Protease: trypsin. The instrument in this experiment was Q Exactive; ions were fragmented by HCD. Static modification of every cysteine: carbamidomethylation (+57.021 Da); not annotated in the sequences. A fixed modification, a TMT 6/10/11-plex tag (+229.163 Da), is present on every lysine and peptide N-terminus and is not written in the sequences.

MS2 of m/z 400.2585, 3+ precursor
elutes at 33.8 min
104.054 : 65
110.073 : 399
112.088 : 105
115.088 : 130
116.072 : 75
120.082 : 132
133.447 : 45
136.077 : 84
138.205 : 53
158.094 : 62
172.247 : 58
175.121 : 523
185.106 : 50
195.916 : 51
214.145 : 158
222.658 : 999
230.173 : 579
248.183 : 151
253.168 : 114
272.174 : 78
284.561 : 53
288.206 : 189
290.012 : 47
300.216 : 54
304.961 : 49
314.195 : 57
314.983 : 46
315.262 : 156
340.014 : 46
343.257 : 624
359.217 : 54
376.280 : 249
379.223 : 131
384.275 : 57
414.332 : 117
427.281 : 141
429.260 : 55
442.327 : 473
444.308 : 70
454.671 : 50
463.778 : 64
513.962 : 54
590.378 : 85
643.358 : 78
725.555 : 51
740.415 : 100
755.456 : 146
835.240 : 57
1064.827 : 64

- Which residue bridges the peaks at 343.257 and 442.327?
  With a residue mass of 99.068, valine (V) matches the gap of 99.070.

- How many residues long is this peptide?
  Peptide length = 8 residues.

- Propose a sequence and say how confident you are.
  LVPTDLRR 90%

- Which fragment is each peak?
  222.658  y3^2
343.257  b1
230.173  tag ion
175.121  y1
442.327  b2
214.145  y3-NH3^2
315.262  a1
755.456  b5
427.281  y3-NH3
379.223  y6^2
414.332  a2
112.088  Imm-R-NH3
740.415  y6-NH3
643.358  y5-NH3
444.308  y3
158.094  y1-NH3
314.195  y2-NH3

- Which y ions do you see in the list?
  y1, y3 and y6.

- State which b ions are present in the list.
  b1, b2 and b5.

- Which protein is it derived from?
  Uridine diphosphate glucose pyrophosphatase NUDT14 (Nudt14, Q9D142, Mus musculus), residues 131 to 138.